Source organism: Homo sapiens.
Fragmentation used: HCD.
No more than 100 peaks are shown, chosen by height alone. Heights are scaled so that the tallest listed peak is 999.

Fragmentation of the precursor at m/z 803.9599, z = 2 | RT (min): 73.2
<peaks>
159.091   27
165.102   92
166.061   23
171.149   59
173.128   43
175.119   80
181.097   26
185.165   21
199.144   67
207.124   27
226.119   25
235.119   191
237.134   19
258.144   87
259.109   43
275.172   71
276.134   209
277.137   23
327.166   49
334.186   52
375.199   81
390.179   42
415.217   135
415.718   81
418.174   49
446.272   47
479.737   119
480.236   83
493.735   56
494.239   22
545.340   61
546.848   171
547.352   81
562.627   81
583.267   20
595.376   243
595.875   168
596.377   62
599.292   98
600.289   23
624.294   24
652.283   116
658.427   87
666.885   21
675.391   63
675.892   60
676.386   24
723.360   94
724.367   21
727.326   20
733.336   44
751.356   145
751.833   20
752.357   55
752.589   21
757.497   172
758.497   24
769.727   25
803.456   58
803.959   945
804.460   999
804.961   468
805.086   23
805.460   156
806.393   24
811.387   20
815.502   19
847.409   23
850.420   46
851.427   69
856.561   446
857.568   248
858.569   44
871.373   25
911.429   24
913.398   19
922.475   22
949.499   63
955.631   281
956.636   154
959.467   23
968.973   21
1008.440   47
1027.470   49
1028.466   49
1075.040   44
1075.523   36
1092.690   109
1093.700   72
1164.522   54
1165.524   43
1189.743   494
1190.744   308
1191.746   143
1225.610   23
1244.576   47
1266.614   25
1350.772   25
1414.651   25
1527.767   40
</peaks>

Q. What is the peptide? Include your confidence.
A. SGLC(cam)PHVVVLVATVR
How sure: 99%

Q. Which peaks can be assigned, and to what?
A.
internal VV-CO 171.149
y1 175.119
internal VV 199.144
internal PH-CO 207.124
internal PH 235.119
internal HV 237.134
b3 258.144
internal PHV 334.186
a4 390.179
b4 418.174
y4 446.272
y5 545.340
y10^2+ 546.848
y10^2+ isotope 547.352
y11^2+ 595.376
y11^2+ isotope 595.875
y11^2+ 2nd isotope 596.377
a6 624.294
b6 652.283
y6 658.427
y12-NH3^2+ 666.885
y12^2+ 675.391
y12^2+ isotope 675.892
a7 723.360
a7 isotope 724.367
b7-H2O 733.336
b7 751.356
b7 isotope 752.357
y7 757.497
y7 isotope 758.497
prec^2+ 803.959
prec^2+ isotope 804.460
prec^2+ 2nd isotope 804.961
prec^2+ 3rd isotope 805.460
b8 850.420
y8 856.561
y8 isotope 857.568
y8 2nd isotope 858.569
b9 949.499
y9 955.631
y9 isotope 956.636
y10 1092.690
y10 isotope 1093.700
y11 1189.743
y11 isotope 1190.744
y11 2nd isotope 1191.746

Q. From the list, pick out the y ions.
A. y1, y4, y5, y6, y7, y8, y9, y10, y11 and y12.

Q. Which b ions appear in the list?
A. b3, b4, b6, b7, b8 and b9.